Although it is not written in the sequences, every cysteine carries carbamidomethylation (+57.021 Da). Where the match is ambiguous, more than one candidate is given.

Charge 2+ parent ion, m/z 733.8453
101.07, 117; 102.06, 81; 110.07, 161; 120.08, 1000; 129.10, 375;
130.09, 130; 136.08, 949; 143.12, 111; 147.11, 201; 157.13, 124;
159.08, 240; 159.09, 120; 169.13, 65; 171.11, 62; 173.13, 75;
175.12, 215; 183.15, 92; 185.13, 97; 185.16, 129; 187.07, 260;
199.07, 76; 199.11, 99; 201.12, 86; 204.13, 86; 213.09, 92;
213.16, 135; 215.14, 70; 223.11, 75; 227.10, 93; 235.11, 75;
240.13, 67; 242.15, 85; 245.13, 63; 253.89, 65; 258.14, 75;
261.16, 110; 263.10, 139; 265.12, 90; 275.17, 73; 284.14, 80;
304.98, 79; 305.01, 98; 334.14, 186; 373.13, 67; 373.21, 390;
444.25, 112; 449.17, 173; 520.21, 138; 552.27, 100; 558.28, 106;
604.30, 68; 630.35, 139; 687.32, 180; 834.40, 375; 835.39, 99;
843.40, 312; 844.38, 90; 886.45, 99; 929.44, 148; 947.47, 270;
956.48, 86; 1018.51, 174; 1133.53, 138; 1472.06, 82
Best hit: DAFDALFENAPEK
Estimated confidence: 99%
Other possibilities: none found
Mods: none
Calculated monoisotopic mass: 1465.6725 Da
Mass error: +2.4 ppm
Explained intensity: 53%
Backbone bonds with an ion: 10 of 12
Peak annotations: {"y1": 147.11, "y3": 373.21, "y4": 444.25, "y5": 558.28, "y6": 687.32, "y7": 834.40, "y8": 947.47, "y9": 1018.51, "y10": 1133.53, "b2": 187.07, "b3": 334.14, "b4": 449.17, "b5": 520.21, "y1-H2O": 129.10, "y1-NH3": 130.09, "y2-H2O": 258.14, "a2": 159.08, "internal-AL-CO": 157.13, "internal-AL": 185.13, "internal-PE-CO": 199.11, "internal-PE": 227.10, "internal-FD-CO": 235.11, "internal-LF": 261.16, "internal-FD": 263.10, "E immonium": 102.06, "F immonium": 120.08}

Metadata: The protein sample was treated with trypsin for digestion. Tandem mass spectra were obtained on Q Exactive HF-X by means of HCD fragmentation.